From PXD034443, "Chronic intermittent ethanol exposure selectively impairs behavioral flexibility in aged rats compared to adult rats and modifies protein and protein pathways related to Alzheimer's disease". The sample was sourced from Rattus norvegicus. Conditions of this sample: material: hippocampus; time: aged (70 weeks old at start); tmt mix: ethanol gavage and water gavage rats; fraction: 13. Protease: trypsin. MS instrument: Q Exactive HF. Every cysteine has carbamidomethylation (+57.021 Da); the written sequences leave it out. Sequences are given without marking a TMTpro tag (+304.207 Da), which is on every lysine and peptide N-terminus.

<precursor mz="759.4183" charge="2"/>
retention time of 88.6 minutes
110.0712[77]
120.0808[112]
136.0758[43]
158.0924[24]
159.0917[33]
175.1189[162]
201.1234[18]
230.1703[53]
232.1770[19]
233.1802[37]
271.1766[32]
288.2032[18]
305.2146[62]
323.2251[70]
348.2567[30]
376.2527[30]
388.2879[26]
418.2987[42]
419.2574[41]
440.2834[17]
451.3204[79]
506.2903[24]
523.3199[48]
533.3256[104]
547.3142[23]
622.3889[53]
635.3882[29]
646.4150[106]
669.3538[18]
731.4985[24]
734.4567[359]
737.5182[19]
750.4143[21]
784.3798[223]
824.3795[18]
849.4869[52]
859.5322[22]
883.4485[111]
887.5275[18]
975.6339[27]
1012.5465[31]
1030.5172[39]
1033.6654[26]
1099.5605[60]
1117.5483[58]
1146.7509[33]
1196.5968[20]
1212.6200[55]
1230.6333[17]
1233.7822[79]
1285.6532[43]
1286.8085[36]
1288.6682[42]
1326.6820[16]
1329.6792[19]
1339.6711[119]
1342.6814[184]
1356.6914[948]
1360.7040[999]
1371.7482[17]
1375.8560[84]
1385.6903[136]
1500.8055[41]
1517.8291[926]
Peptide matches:
1. NSYDVFSLLR | 0.99
Intensity explained: 39% | Source protein: Similar to UV radiation resistance associated, isoform CRA_d (Uvrag, A6I6F4) | Observed mass: 1516.822 Da | Order not shown by the fragments: none
Peak identities:
1517.8291 precursor
734.4567 y6
784.3798 b4
175.1189 y1
120.0808 F immonium
883.4485 b5
305.2146 whole tag
1117.5483 b7
1212.6200 b8-H2O
849.4869 y7
136.0758 Y immonium
419.2574 b1
1030.5172 b6
271.1766 y2-NH3
1012.5465 y8
635.3882 y5
506.2903 b2
158.0924 y1-NH3
750.4143 precursor-H2O^2
288.2032 y2
669.3538 b3
1230.6333 b8
1326.6820 b9-NH3